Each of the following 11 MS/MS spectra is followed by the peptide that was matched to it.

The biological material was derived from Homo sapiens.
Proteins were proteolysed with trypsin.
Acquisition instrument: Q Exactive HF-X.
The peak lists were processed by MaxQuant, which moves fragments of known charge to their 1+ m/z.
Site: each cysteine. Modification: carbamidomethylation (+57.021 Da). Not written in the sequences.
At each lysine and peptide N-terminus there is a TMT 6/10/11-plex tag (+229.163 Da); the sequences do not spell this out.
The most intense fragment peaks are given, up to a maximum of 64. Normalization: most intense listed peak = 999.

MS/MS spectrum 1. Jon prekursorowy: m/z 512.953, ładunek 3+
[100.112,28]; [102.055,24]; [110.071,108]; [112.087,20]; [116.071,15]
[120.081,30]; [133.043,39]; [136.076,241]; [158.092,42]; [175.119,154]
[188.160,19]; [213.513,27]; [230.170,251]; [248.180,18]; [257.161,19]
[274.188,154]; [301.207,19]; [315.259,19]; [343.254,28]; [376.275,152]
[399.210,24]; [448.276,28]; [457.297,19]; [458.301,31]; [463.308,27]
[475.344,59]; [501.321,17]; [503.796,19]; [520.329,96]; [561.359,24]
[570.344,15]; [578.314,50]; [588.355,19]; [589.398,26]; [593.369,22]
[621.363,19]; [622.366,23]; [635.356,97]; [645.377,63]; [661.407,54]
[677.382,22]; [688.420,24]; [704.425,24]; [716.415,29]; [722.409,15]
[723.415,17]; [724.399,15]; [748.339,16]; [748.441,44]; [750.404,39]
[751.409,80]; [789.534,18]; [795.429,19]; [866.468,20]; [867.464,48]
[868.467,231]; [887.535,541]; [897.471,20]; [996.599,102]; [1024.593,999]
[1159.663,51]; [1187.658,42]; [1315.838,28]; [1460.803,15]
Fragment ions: y1 +K 376.275; y2 +V 475.344; y4 +GE 661.407; b3 +TLG 501.321; b4 +S 588.355; b5 +G 645.377; b6 +A 716.415; b4-H2O 570.344; a6 688.420; immonium E 102.055; immonium C(cam) 133.043; intact tag 230.170
Suggested sequence: TLGSGACGEVK (high, 90%)
Mods: only the fixed ones
Bond coverage: 7 of 10
Taxon: Homo sapiens

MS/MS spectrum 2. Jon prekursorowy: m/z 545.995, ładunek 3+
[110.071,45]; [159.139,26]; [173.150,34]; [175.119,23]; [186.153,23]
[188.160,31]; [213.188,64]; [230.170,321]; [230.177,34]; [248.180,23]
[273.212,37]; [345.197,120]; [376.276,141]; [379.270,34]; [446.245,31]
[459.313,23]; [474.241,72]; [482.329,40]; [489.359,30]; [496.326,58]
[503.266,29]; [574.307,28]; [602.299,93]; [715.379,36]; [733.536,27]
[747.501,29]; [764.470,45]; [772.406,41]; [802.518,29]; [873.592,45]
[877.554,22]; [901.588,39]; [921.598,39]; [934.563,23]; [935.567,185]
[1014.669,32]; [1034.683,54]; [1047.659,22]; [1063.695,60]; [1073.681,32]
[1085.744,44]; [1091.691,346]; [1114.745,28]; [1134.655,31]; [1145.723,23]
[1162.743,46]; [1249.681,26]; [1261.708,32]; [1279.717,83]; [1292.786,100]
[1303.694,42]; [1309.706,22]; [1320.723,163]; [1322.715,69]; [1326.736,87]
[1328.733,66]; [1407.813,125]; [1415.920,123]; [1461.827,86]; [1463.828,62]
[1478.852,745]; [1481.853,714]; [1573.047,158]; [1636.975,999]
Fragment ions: y1 +K 376.276; y2 +K 733.536; y4 +GM 921.598; y5 +L 1034.683; y6 +Q 1162.743; b1 +D 345.197; b2 +E 474.241; b3 +Q 602.299; b4 +L 715.379; b5 +G 772.406; y6-NH3 1145.723; a2 446.245; a3 574.307; intact tag 230.170
Suggested sequence: DEQLGMKK (high, 90%)
Mods: only the fixed ones
Bond coverage: 7 of 7
Taxon: Homo sapiens

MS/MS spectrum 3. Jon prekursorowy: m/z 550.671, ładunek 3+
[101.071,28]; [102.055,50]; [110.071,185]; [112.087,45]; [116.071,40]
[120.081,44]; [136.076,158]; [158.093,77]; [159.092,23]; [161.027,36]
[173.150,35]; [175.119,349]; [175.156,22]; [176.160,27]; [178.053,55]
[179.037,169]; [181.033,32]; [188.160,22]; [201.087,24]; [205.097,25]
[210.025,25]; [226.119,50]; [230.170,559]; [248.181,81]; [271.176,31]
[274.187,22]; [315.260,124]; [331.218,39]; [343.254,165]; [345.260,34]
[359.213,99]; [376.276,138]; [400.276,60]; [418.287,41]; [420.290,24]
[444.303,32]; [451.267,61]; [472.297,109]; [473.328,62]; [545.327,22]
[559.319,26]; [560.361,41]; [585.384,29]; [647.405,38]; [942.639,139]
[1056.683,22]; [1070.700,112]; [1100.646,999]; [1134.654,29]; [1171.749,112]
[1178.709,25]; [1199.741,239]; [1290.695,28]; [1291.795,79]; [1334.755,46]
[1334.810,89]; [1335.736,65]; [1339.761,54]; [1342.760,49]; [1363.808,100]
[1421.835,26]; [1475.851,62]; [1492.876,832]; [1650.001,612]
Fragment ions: y1 +R 175.119; y3 +YL 451.267; y7 1178.709; y8 +L 1291.795; b1 +E 359.213; b2 +L 472.297; b3 +I 585.384; b4 +K 942.639; b5 +Q 1070.700; b6 +E 1199.741; y1-NH3 158.093; y2-NH3 271.176; a1 331.218; a2 444.303; a6 1171.749; precursor 1650.001; immonium Q 101.071; immonium E 102.055; immonium R-NH3 112.087; immonium Y 136.076; intact tag 230.170
Suggested sequence: ELIKQEYLR (very high, 99%)
Mods: only the fixed ones
Bond coverage: 7 of 8
Taxon: Homo sapiens

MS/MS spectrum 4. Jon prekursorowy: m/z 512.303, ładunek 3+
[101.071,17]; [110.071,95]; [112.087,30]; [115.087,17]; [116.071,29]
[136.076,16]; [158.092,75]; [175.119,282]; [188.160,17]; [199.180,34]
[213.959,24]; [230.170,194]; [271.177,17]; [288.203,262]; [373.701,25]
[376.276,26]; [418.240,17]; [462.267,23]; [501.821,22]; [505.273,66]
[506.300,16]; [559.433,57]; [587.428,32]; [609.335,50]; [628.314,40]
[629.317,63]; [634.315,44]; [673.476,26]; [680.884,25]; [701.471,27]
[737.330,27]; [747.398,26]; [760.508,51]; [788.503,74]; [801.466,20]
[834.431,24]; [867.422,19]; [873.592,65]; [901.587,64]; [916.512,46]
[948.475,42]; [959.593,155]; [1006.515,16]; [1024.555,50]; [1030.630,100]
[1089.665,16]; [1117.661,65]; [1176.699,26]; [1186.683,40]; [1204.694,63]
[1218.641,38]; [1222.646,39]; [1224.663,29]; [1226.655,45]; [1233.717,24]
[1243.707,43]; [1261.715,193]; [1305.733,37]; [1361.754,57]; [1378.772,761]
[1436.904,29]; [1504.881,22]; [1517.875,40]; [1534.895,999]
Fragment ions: y1 +R 175.119; y4 +SGV 418.240; y5 +S 505.273; y6 +E 634.315; y7 +L 747.398; y8 +S 834.431; y9 +N 948.475; b1 +K 587.428; b2 +N 701.471; b3 +S 788.503; b4 +L 901.587; b5 +E 1030.630; b6 +S 1117.661; b7 +S 1204.694; b8 +G 1261.715; y1-NH3 158.092; b7-H2O 1186.683; b8-H2O 1243.707; a1 559.433; a2 673.476; a3 760.508; a4 873.592; a6 1089.665; a7 1176.699; a8 1233.717; precursor-H2O+++ 506.300; precursor 1534.895; immonium R-NH3 112.087; intact tag 230.170
Suggested sequence: KNSLESSGVR (very high, 99%)
Mods: only the fixed ones
Bond coverage: 9 of 9
Taxon: Homo sapiens

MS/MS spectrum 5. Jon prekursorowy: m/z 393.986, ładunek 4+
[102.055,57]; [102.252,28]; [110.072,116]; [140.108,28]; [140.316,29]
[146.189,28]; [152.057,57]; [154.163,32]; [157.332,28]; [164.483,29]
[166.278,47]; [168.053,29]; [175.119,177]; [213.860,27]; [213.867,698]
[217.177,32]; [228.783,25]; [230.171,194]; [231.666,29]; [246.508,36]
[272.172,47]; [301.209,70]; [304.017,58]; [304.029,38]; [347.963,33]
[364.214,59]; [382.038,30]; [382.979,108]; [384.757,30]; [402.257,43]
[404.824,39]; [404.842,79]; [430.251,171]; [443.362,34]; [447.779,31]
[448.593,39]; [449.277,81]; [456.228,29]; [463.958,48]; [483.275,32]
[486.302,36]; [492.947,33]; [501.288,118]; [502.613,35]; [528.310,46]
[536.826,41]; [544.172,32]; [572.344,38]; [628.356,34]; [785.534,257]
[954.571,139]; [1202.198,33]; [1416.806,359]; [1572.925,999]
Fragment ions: y1 +R 175.119; y2 +P 272.172; y4 +KR 785.534; y6++ +GE 486.302; y7++ +T 536.826; y8++ +A 572.344; b1 +A 301.209; b2 +E 430.251; b3 +A 501.288; y4-NH3++ 384.757; y5-NH3++ 449.277; y6-NH3 954.571; y7-NH3++ 528.310; y9-NH3++ 628.356; b3-H2O 483.275; a2 402.257; precursor 1572.925; immonium E 102.055; intact tag 230.171
Suggested sequence: AEATGEKRPR (very high, 99%)
Mods: only the fixed ones
Bond coverage: 7 of 9
Taxon: Homo sapiens

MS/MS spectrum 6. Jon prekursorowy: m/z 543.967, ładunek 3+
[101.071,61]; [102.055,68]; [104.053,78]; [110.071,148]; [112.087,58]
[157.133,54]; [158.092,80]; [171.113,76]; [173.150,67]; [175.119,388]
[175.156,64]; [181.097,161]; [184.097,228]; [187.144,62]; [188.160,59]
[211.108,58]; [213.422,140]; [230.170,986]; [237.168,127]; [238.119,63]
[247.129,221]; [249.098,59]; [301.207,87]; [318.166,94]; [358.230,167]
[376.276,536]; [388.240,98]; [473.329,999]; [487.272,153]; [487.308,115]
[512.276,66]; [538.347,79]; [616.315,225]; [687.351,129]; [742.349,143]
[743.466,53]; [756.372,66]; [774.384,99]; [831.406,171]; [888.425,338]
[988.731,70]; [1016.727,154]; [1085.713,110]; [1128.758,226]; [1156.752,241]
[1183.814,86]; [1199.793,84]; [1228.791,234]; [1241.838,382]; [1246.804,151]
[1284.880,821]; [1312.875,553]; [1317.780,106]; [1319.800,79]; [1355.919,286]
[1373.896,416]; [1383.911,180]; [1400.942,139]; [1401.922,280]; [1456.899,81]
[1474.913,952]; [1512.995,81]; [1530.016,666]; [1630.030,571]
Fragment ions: y1 +K 376.276; y2 +P 473.329; y2++ 237.168; b1 +Q 358.230; b2 +E 487.272; b3 +E 616.315; b4 +A 687.351; b5 +S 774.384; b6 +G 831.406; b7 +G 888.425; b5-H2O 756.372; immonium Q 101.071; immonium E 102.055; intact tag 230.170
Suggested sequence: QEEASGGPTAPK (very high, 99%)
Mods: only the fixed ones
Bond coverage: 9 of 11
Taxon: Homo sapiens

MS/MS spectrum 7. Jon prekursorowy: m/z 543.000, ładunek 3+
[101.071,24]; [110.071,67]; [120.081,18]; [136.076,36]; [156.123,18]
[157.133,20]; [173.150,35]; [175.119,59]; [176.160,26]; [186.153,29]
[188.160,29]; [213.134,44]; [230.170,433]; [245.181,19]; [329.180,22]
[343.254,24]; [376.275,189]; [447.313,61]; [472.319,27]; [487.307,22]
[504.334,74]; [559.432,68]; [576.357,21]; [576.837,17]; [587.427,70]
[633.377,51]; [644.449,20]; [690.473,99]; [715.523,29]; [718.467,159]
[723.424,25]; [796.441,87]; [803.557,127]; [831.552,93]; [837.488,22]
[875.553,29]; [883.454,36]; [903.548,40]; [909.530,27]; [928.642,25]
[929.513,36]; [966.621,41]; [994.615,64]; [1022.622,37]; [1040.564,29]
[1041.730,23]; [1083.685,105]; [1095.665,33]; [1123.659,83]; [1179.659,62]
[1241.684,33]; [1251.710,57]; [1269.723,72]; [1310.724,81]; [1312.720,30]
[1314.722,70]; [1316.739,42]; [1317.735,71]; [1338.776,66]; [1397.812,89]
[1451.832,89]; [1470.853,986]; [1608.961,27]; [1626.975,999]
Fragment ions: y1 +K 376.275; y2 +Q 504.334; y3 +E 633.377; y4 +Y 796.441; y5 +I 909.530; y6 +M 1040.564; b1 +K 587.427; b2 +M 718.467; b3 +I 831.552; b4 +Y 994.615; b5 +E 1123.659; b6 +Q 1251.710; y2-NH3 487.307; a1 559.432; a2 690.473; a3 803.557; a4 966.621; a5 1095.665; precursor 1626.975; immonium Q 101.071; immonium Y 136.076; intact tag 230.170
Suggested sequence: KMIYEQK (very high, 99%)
Mods: only the fixed ones
Bond coverage: 6 of 6
Taxon: Homo sapiens

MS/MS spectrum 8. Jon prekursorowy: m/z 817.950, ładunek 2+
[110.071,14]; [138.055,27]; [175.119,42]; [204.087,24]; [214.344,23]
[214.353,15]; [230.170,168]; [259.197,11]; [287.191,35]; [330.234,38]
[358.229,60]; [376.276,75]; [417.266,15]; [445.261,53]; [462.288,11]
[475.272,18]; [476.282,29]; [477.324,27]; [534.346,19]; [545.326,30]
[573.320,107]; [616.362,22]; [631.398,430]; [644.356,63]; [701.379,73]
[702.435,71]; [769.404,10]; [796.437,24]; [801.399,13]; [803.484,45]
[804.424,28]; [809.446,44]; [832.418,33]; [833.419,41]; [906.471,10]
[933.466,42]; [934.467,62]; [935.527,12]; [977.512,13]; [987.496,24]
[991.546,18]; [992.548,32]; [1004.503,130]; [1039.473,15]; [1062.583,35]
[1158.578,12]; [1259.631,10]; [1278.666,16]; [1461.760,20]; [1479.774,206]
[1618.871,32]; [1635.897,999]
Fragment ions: y1 +K 376.276; y2 +T 477.324; y3 +G 534.346; y4 +P 631.398; y5 +A 702.435; y6 +T 803.484; y8 +GM 991.546; y9 +A 1062.583; b1 +G 287.191; b2 +A 358.229; b3 +S 445.261; b4 +Q 573.320; b5 +A 644.356; b6 +G 701.379; b7 +M 832.418; b8 +T 933.466; b9 +A 1004.503; b11 +PG 1158.578; b12 +T 1259.631; a1 259.197; a2 330.234; a3 417.266; a4 545.326; a5 616.362; a7 804.424; intact tag 230.170
Suggested sequence: GASQAGMTAPGTK (very high, 99%)
Mods: only the fixed ones
Bond coverage: 12 of 12
Taxon: Homo sapiens

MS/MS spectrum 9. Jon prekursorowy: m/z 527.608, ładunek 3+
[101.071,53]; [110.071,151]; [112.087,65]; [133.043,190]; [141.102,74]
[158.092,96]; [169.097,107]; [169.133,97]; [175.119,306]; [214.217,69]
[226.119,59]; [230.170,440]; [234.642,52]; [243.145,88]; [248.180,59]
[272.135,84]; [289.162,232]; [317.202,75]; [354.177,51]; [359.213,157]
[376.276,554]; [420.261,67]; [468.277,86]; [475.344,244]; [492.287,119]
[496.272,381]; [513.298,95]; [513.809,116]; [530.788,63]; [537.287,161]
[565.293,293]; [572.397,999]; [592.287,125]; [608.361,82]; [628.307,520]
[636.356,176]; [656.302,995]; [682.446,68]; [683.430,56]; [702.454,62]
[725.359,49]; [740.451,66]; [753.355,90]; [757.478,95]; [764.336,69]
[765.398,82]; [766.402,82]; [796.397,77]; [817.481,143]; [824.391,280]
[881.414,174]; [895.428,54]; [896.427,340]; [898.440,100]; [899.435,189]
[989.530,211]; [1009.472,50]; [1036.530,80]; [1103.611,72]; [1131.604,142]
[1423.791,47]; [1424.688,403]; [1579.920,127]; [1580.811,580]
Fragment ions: y1 +R 175.119; y6 592.287; y8 +GD 764.336; b2 +KD 702.454; b3 +D 817.481; b5 +GD 989.530; b6++ +A 530.788; b7 +A 1131.604; y1-NH3 158.092; a7 1103.611; precursor 1580.811; immonium R-NH3 112.087; intact tag 230.170
Suggested sequence: KDDGDAAMGSR (high, 90%)
Mods: only the fixed ones
Bond coverage: 6 of 10
Taxon: Homo sapiens

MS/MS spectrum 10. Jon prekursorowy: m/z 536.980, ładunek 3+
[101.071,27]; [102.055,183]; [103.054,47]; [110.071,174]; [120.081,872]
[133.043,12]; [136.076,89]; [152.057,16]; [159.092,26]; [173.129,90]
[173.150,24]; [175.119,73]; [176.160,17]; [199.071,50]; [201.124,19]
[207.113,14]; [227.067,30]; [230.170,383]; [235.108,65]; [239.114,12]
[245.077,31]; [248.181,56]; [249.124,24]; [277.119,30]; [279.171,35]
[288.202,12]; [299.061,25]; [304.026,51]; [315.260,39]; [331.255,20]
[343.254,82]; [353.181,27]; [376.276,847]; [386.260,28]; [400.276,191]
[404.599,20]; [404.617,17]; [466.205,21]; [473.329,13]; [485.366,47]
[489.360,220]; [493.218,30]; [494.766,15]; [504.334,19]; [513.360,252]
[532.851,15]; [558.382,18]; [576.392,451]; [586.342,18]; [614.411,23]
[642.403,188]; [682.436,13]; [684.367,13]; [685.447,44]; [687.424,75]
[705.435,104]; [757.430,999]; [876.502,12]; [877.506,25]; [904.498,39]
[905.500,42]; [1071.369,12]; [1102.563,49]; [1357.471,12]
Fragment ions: y1 +K 376.276; y2 +L 489.360; y3 +S 576.392; y4 +E 705.435; b1 +L 343.254; b2 +G 400.276; b3 +L 513.360; b4 +E 642.403; b5 +D 757.430; b6 +F 904.498; y3-H2O 558.382; y4-H2O 687.424; b8-H2O 1102.563; a1 315.260; a3 485.366; a4 614.411; a6 876.502; int(SL-CO) 173.129; int(SL) 201.124; int(ED-H2O) 227.067; int(ED) 245.077; int(FE-CO) 249.124; int(FE) 277.119; immonium E 102.055; immonium F 120.081; intact tag 230.170; b6 13C 905.500
Suggested sequence: LGLEDFESLK (very high, 99%)
Mods: only the fixed ones
Bond coverage: 9 of 9
Taxon: Homo sapiens

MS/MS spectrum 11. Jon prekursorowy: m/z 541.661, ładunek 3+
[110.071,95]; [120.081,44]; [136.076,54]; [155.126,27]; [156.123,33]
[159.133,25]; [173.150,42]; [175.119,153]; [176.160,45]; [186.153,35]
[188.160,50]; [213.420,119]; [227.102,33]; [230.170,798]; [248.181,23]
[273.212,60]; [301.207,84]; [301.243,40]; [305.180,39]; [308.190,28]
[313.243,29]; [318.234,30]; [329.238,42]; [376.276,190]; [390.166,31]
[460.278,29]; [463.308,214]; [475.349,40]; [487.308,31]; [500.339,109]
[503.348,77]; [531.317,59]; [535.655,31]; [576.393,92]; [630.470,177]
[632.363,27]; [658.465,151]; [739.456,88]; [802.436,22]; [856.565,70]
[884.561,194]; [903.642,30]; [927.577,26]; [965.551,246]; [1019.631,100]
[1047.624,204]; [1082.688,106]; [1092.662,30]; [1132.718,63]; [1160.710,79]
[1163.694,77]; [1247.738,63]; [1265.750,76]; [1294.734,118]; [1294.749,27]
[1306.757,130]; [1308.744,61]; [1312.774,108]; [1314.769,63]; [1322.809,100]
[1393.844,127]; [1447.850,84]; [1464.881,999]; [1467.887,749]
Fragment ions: y1 +R 175.119; y8 1092.662; y9 +A 1163.694; y10 +M 1294.734; b1 +V 329.238; b2 +M 460.278; b3 +A 531.317; b4 +T 632.363; y7-H2O++ 487.308; b6-H2O 802.436; a1 301.243; precursor-H2O+++ 535.655; intact tag 230.170
Suggested sequence: VMATTSASLKR (high, 90%)
Mods: only the fixed ones
Bond coverage: 5 of 10
Taxon: Homo sapiens